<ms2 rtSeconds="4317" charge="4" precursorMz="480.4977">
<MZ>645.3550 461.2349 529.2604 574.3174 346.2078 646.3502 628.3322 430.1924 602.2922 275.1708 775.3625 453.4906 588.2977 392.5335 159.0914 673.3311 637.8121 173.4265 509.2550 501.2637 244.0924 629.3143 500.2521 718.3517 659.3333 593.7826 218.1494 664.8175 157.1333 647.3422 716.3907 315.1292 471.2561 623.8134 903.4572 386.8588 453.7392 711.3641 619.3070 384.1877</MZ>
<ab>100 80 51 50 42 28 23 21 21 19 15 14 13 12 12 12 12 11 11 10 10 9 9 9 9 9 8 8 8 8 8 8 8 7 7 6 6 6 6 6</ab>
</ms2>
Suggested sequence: KGEDVVM(ox)KNWAAIDAGAK
Match probability: 0.99
Competing matches: nothing close
Chemical formula: C83H135N23O27S
Monoisotopic mass: 1917.9618 Da
Precursor mass error: -0.1 ppm
Bond coverage: 13 of 17
Fragment assignments:
  645.3550 y7
  461.2349 y5
  529.2604 b5
  574.3174 y6
  346.2078 y4
  628.3322 b6
  430.1924 b4
  602.2922 b10 2+
  275.1708 y3
  775.3625 b7
  159.0914 imm W
  673.3311 b12 2+
  637.8121 b11 2+
  509.2550 b9 2+
  501.2637 a5
  244.0924 int DAG
  500.2521 b9-H2O 2+
  593.7826 b10-NH3 2+
  218.1494 y2
  664.8175 b12-NH3 2+
  716.3907 y8
  315.1292 int DAGA
  903.4572 b8
  711.3641 b7-CH4SO

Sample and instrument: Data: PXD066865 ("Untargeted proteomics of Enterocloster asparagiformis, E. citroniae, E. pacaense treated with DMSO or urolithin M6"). Conditions of this sample: material: cell lysate; treatment: vehicle (DMSO); time: 4 h. Peptides were produced with trypsin as the protease. The data come from Orbitrap Fusion.